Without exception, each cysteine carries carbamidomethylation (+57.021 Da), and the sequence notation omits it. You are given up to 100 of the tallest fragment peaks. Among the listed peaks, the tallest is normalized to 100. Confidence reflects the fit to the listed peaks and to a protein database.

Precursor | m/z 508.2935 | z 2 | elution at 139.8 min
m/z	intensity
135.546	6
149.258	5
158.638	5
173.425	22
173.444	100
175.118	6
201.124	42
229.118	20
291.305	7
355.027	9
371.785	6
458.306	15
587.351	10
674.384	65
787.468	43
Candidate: VEISEIGIR
Est. probability: 95%
Calculated mass: 1014.5710 Da
Intensity explained: 56%
Bonds covered: 5 of 8
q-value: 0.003
Observed mass: 1014.572 Da
Residues the ladder does not order: V1-E2, I6-I8
Labelled peaks: 175.118 (y1); 458.306 (y4); 587.351 (y5); 674.384 (y6); 787.468 (y7); 229.118 (b2); 201.124 (a2)

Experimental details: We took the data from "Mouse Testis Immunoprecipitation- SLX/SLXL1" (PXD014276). Sample from Mus musculus. The sample: material: testis lysate; treatment: SLX/SLXL1 antibody immunoprecipitation. Cleaved with trypsin. Fragmentation: HCD.